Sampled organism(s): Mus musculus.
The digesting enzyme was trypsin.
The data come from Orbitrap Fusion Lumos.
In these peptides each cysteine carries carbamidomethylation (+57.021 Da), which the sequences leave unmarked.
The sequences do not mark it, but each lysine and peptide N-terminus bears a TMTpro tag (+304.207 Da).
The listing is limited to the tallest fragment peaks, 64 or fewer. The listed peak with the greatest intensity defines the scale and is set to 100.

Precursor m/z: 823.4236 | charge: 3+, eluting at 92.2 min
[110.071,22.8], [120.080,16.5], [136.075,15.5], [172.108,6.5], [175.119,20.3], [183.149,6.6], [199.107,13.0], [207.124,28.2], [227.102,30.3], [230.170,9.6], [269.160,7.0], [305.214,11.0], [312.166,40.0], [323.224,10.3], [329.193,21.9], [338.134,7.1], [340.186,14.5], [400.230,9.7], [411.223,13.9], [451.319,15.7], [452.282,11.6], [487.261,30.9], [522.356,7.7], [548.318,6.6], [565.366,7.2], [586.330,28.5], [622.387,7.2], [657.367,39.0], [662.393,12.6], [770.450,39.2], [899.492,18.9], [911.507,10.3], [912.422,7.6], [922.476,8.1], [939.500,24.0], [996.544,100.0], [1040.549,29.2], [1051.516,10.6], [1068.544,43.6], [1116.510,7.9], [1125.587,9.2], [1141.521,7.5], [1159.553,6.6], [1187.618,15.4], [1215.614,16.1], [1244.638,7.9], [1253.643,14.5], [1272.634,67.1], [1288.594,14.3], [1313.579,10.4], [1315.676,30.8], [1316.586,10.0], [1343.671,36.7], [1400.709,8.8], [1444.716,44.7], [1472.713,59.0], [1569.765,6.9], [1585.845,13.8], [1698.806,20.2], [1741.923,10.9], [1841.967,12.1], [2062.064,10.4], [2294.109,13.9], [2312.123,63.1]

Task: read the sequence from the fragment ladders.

Precursor at m/z 823.4236 and 3+, hence neutral mass 2467.249 Da.

y ladder as read from the C-terminus, with water plus a proton (19.018) as the base:
y1 175.119: +156.101 = R
y3 329.193: +154.074 = a gap that may be G + P (this step gives no order)
y4 400.230: +71.037 = A
y5 487.261: +87.031 = S
y6 586.330: +99.069 = V
y7 657.367: +71.037 = A
y8 770.450: +113.083 = L/I
y9 899.492: +129.042 = E
y10 996.544: +97.052 = P
y11 1125.587: +129.043 = E
y(n) 1253.643: +128.056 = a gap that may be Q, or A + G (this step gives no order)
y(n) 1400.709: +147.066 = F
Beyond the last y ion, up to the whole peptide (MH+): 1067.55 = an unresolved gap

b-ion ladder, read starting at the N-terminus, from a single proton (1.007):
b(n) 939.500: +938.493 = an unresolved gap
b(n) 1068.544: +129.044 = E
b(n) 1215.614: +147.070 = F
b(n) 1272.634: +57.020 = G
b(n) 1343.671: +71.037 = A
b(n) 1472.713: +129.042 = E
b(n) 1569.765: +97.052 = P
b(n) 1698.806: +129.041 = E

Partial sequence: [938.493 Da]EFGAEPELAVSA[154.074 Da]R. I and L are not distinguished.

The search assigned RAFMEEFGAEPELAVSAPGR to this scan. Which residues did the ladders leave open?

(+304.21)-RAFME weighs 938.497, for the gap of 938.493.
PG weighs 154.074, for the gap of 154.074.
The whole peptide comes to 2467.249 Da, against 2467.249 measured.

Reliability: 99%
Peak annotations:
Imm-F 120.080
y1 175.119
int. EP-CO 199.107
int. EP 227.102
cleaved tag 305.214
y3-NH3 312.166
y3 329.193
int. PEL 340.186
y4 400.230
int. PELA 411.223
y5 487.261
y6 586.330
y7 657.367
b3-NH3 662.393
y8 770.450
y9 899.492
a5 911.507
b5-NH3 922.476
b5 939.500
y10 996.544
a6 1040.549
b6-NH3 1051.516
b6 1068.544
y11 1125.587
a7 1187.618
b7 1215.614
a8 1244.638
y13 1253.643
b8 1272.634
a9 1315.676
b9 1343.671
y14 1400.709
a10 1444.716
b10 1472.713
b11 1569.765
b12 1698.806